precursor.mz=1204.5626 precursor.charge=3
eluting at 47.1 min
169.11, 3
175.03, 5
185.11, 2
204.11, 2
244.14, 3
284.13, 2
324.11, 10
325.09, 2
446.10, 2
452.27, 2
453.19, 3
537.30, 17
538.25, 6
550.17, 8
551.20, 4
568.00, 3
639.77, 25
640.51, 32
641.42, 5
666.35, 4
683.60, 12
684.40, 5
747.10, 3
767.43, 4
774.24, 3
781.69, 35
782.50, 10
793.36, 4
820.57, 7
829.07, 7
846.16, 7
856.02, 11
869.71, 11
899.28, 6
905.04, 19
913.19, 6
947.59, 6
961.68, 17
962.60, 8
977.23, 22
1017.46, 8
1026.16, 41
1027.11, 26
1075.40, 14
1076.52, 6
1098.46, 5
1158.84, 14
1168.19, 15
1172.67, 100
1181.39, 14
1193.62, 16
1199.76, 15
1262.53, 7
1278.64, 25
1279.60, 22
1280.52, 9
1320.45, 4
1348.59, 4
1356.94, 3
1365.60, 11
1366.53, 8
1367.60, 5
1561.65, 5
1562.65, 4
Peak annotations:
ion	m/z
y1	175.03
y5	537.30
y6	666.35
y7	767.43
y11	1181.39
y12	1278.64
y12^2	639.77
y13	1365.60
y13^2	683.60
y15	1561.65
y15^2	781.69
b2	244.14
b5^2	284.13
b11	1262.53
b16^2	869.71
b17^2	905.04
b18^2	961.68
b3-NH3	324.11
b4-H2O	452.27
b4-NH3	453.19
b5-NH3	550.17
b16-H3PO4^2	820.57
b17-H3PO4^2	856.02
b19-H3PO4^2	977.23
b21-H3PO4^2	1075.40
b22-H2O^2	1158.84
b19^2 or b29^3	1026.16
y5 M+1	538.25
b5-NH3 M+1	551.20
y12 M+1	1279.60
y13 M+1	1366.53
y15 M+1	1562.65
Peptide: RSPEPSKTS(+79.97)VLGSSEDAIEPVSPPEGMTEPGHAR
Assignment confidence: 0.35
Not ruled out: RS(+79.97)PEPSKTSVLGSSEDAIEPVSPPEGMTEPGHAR 0.15; RSPEPSKTSVLGSS(+79.97)EDAIEPVSPPEGMTEPGHAR 0.15; RSPEPSKT(+79.97)SVLGSSEDAIEPVSPPEGMTEPGHAR 0.15
These differ only in where the modification sits.

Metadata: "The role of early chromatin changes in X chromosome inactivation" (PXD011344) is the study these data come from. The specimen is from Mus musculus. Sample conditions: strain: TX1072 female embryonic stem cell line or derived clone; material: embryonic stem cell nuclear extract; extract: anti-FLAG immunoprecipitation, on-bead digest. The protein sample was treated with trypsin for digestion. Instrument used: Orbitrap Fusion. Fragmentation used: HCD. Fragment m/z values are accurate only to about 0.5.